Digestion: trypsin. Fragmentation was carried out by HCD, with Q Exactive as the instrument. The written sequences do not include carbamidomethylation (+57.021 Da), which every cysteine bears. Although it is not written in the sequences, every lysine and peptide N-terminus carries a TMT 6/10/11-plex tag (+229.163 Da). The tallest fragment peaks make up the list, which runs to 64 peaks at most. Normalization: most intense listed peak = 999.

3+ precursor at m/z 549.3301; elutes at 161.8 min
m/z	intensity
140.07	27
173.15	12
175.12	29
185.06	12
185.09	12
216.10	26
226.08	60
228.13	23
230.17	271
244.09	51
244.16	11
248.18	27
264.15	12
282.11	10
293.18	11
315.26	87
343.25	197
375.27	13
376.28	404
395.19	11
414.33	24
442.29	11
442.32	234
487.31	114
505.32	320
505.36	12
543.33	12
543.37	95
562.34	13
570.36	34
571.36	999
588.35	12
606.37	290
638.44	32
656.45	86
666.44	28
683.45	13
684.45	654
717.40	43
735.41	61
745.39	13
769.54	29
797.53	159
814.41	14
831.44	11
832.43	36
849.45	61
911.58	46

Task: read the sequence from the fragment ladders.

The precursor's neutral mass is 1644.968 Da, given m/z 549.3301 and charge 3+.

Here is the y series, read from the C-terminus and starting from water plus a proton (19.018):
y1 376.28: +357.26 = K(+229.16)
y2 505.32: +129.04 = E
y3 606.37: +101.05 = T
y4 735.41: +129.04 = E
y5 849.45: +114.04 = N
Step from the final y ion to the whole peptide (MH+): 796.53 = a gap of unknown composition

The b series is read from the N-terminus and starts from a proton (1.007):
b1 343.25: +342.24 = L/I with the terminal +229.16
b2 442.32: +99.07 = V
b3 571.36: +129.04 = E
b4 684.45: +113.09 = L/I
b5 797.53: +113.08 = L/I
b6 911.58: +114.05 = N

The matching sequence is IVELLNETEK, which has a calculated mass of 1644.970 Da. Telling L from I takes more than these masses.

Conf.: 99%
Interpreted peaks:
216.10  int. NE-CO
226.08  int. NE-H2O
228.13  int. LN
230.17  cleaved tag
244.09  int. NE
244.16  y2-H2O(2+)
315.26  a1
343.25  b1
376.28  y1
414.33  a2
442.32  b2
487.31  y2-H2O
505.32  y2
543.33  p-H2O(3+)
543.37  a3
571.36  b3
588.35  y3-H2O
606.37  y3
656.45  a4
666.44  b4-H2O
684.45  b4
717.40  y4-H2O
735.41  y4
769.54  a5
797.53  b5
831.44  y5-H2O
832.43  y5-NH3
849.45  y5
911.58  b6